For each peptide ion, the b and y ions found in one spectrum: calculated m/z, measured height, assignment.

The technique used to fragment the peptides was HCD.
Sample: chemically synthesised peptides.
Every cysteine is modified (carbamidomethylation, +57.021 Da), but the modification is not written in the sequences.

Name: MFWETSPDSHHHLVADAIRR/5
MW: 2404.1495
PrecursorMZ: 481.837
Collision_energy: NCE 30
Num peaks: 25
175.119 12 y(1)
258.174 27 y(4)++
279.116 10 b(2)
350.877 11 y(9)+++
351.206 9 y(6)++
396.563 6 y(10)+++
400.741 8 y(7)++
442.250 9 y(11)+++
457.283 16 y(8)++
465.195 4 b(3)
471.260 28 y(12)+++
509.603 24 y(13)+++
515.341 4 y(4)
525.812 25 y(9)++
541.954 100 y(14)+++
570.964 25 y(15)+++
594.238 3 b(4)
594.341 17 y(10)++
604.647 12 y(16)+++
647.661 9 y(17)+++
662.871 8 y(11)++
706.387 10 y(12)++
763.900 8 y(13)++
812.427 15 y(14)++
855.943 3 y(15)++

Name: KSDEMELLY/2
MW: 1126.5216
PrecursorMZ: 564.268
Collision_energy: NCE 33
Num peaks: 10
182.081 85 y(1)
295.165 18 y(2)
331.161 2 b(3)
360.647 1 b(6)++
460.204 5 b(4)
591.244 10 b(5)
720.287 56 b(6)
797.375 2 y(6)
833.371 100 b(7)
946.455 32 b(8)

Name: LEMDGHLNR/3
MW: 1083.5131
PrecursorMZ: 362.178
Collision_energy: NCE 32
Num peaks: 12
175.119 49 y(1)
243.134 12 b(2)
270.156 53 y(4)++
289.162 46 y(2)
298.667 39 y(5)++
356.180 34 y(6)++
402.246 100 y(3)
421.701 15 y(7)++
539.305 27 y(4)
596.326 73 y(5)
711.353 68 y(6)
842.394 5 y(7)

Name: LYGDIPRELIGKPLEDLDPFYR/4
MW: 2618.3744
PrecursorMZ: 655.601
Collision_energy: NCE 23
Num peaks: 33
175.119 1 y(1)
277.155 16 b(2)
291.655 2 y(4)++
334.176 1 b(3)
349.169 1 y(5)++
449.203 1 b(4)
485.251 1 y(3)
529.287 1 b(9)++
562.287 1 b(5)
582.303 8 y(4)
585.830 1 b(10)++
603.996 1 b(16)+++
632.814 2 y(10)++
641.691 1 b(17)+++
654.355 1 y(16)+++
680.033 3 b(18)+++
686.705 4 y(17)+++
697.330 1 y(5)
724.400 5 y(18)+++
725.372 1 y(12)++
762.742 3 y(19)+++
781.750 100 y(20)+++
810.414 1 y(6)
815.441 1 b(7)
836.104 27 y(21)+++
838.456 1 y(14)++
902.978 1 y(15)++
905.491 1 b(16)++
925.441 1 y(7)
1019.546 1 b(18)++
1054.484 1 y(8)
1057.568 1 b(9)
1264.621 1 y(10)

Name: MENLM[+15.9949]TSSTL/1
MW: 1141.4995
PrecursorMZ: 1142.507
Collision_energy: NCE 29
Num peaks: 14
233.150 5 y(2)
261.090 16 b(2)
375.133 80 b(3)
407.214 4 y(4)
488.217 85 b(4)
508.261 10 y(5)
635.253 100 b(5)
655.297 44 y(6)
736.300 49 b(6)
768.381 12 y(7)
823.332 34 b(7)
882.424 7 y(8)
910.365 16 b(8)
1011.412 10 b(9)

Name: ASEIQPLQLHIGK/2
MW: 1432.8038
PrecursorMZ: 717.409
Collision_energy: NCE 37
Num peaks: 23
147.113 7 y(1)
159.076 30 b(2)
204.134 28 y(2)
288.119 100 b(3)
317.218 25 y(3)
401.203 23 b(4)
404.756 1 y(7)++
453.282 9 y(8)++
454.277 59 y(4)
529.262 3 b(5)
567.361 23 y(5)
626.314 1 b(6)
695.420 10 y(6)
739.398 1 b(7)
808.504 8 y(7)
867.457 1 b(8)
905.557 69 y(8)
980.541 1 b(9)
1033.615 2 y(9)
1117.600 1 b(10)
1146.699 3 y(10)
1230.684 1 b(11)
1275.742 1 y(11)

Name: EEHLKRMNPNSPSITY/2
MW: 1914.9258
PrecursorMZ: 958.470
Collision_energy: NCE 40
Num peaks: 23
182.081 25 y(1)
259.092 3 b(2)
283.129 34 y(2)
396.151 100 b(3)
509.235 18 b(4)
519.761 10 b(8)++
568.287 9 b(9)++
580.298 9 y(5)
625.309 10 b(10)++
637.330 12 b(5)
668.825 9 b(11)++
717.351 5 b(12)++
760.867 4 b(13)++
793.432 11 b(6)
817.409 2 b(14)++
924.472 8 b(7)
1038.515 39 b(8)
1135.568 3 b(9)
1249.611 14 b(10)
1279.610 6 y(11)
1336.643 6 b(11)
1407.705 8 y(12)
1520.789 7 y(13)

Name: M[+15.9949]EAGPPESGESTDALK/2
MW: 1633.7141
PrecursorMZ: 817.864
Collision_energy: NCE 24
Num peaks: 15
147.113 35 y(1)
260.197 37 y(2)
331.234 60 y(3)
446.261 18 y(4)
502.197 54 b(5)
634.341 20 y(6)
728.292 40 b(7)
815.324 27 b(8)
820.405 40 y(8)
907.437 44 y(9)
1001.388 15 b(10)
1133.532 100 y(11)
1304.495 29 b(13)
1375.532 15 b(14)
1488.616 23 b(15)

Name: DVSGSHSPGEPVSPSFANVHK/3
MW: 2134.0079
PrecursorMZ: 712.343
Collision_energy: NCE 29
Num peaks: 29
147.113 20 y(1)
215.103 27 b(2)
302.135 5 b(3)
383.240 4 y(3)
401.714 3 y(7)++
450.240 66 y(8)++
477.202 15 b(10)++
493.756 50 y(9)++
497.283 8 y(4)
525.728 39 b(11)++
568.320 18 y(5)
575.262 5 b(12)++
583.247 13 b(6)
591.817 18 y(11)++
618.778 4 b(13)++
670.279 39 b(7)
715.389 16 y(6)
802.421 32 y(7)
824.353 9 b(9)
888.937 39 y(17)++
899.473 89 y(8)
917.448 2 y(18)++
953.396 100 b(10)
960.964 7 y(19)++
986.505 64 y(9)
1085.574 9 y(10)
1149.517 15 b(12)
1182.627 9 y(11)
1236.549 7 b(13)

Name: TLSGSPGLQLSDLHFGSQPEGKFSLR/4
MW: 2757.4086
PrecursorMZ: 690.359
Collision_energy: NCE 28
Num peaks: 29
175.119 3 y(1)
215.139 31 b(2)
302.171 3 b(3)
446.225 4 b(5)
467.261 5 y(8)++
497.256 2 y(13)+++
522.303 2 y(4)
534.951 2 y(14)+++
574.807 1 y(10)++
603.317 2 y(11)++
676.852 8 y(12)++
720.380 4 y(19)+++
739.387 4 y(20)+++
745.381 6 y(13)++
771.738 100 y(21)+++
795.401 6 b(23)+++
800.748 12 y(22)+++
801.923 9 y(14)++
819.756 3 y(23)+++
836.462 2 y(7)
848.766 21 y(24)+++
849.428 23 b(17)++
859.436 3 y(15)++
902.952 12 y(16)++
933.515 8 y(8)
959.495 10 y(17)++
1023.524 8 y(18)++
1108.577 4 y(20)++
1157.103 5 y(21)++